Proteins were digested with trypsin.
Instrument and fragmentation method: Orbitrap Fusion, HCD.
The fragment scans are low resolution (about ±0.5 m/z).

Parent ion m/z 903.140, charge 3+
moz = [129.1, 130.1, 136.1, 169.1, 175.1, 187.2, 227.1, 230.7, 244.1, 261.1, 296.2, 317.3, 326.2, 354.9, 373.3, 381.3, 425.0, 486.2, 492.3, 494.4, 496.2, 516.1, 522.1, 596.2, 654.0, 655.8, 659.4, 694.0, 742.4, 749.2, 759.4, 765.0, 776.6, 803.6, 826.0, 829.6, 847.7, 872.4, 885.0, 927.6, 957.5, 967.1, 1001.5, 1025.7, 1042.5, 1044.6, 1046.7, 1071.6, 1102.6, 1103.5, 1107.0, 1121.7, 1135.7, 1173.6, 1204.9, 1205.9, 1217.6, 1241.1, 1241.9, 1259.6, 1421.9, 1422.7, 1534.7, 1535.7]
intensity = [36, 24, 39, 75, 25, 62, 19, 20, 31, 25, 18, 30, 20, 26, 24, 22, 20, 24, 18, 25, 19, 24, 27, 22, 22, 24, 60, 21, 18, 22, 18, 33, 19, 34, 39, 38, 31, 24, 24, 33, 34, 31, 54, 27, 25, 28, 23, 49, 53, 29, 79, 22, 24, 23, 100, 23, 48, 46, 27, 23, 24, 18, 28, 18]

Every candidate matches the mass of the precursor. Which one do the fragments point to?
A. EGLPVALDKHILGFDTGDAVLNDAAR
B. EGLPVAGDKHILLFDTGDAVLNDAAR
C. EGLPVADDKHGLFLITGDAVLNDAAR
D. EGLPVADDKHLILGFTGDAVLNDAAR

Option A. Series b and y, matched ions: 16 for A, 13 for B, 11 for C and 12 for D.

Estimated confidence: high, 99%
What each peak is: b2-H2O = 169.1 | y1 = 175.1 | b2 = 187.2 | y3 = 317.3 | b5 = 496.2 | y6 = 659.4 | b15(2+) or y23(3+) = 803.6 | y8 = 829.6 | y18(2+) = 957.5 | y10 = 1001.5 | b10-H2O = 1042.5 | y11 = 1102.6 | y11 M+1 = 1103.5 | y21(2+) = 1107.0 | b11 = 1173.6 | y23(2+) = 1204.9 | y12 = 1217.6 | y14 = 1421.9 | y14 M+1 = 1422.7 | y15 = 1534.7 | y15 M+1 = 1535.7